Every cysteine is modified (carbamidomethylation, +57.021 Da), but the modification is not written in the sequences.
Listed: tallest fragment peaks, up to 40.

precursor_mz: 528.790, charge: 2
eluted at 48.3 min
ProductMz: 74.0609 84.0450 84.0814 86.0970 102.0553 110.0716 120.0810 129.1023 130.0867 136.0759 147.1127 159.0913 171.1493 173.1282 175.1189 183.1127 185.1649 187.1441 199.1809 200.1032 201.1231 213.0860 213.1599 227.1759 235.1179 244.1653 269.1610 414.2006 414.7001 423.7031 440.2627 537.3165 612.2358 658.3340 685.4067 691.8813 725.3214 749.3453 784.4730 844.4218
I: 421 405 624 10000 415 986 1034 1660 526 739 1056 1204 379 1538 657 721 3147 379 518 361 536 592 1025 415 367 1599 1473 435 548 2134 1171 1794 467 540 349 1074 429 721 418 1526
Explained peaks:
* 84.0814 = Imm-K-NH3
* 86.0970 = Imm-L/I
* 129.1023 = y1-H2O
* 130.0867 = y1-NH3
* 147.1127 = y1
* 159.0913 = Imm-W
* 185.1649 = a2
* 213.1599 = b2
* 244.1653 = y2
* 414.2006 = y7-NH3^2
* 658.3340 = y6
* 844.4218 = y7
Suggested sequence: IVWADDLPK
Match confidence: confident, 98%
Next best: n/a
Theoretical neutral mass: 1055.5651 Da | Explained intensity: 53% | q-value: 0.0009 | Protein match: Acetate--CoA ligase (acs, Q0RDF8) | Location: 638-646 | Neutral mass: 1055.565 Da | Residues the ladder does not order: I1-V2, A4-L7

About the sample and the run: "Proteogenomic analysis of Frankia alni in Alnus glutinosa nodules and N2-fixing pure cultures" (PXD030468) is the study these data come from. Species: Frankia alni. Sample details: strain: ACN14a. Peptides were generated by digestion with trypsin. The peptides were measured on Q Exactive HF.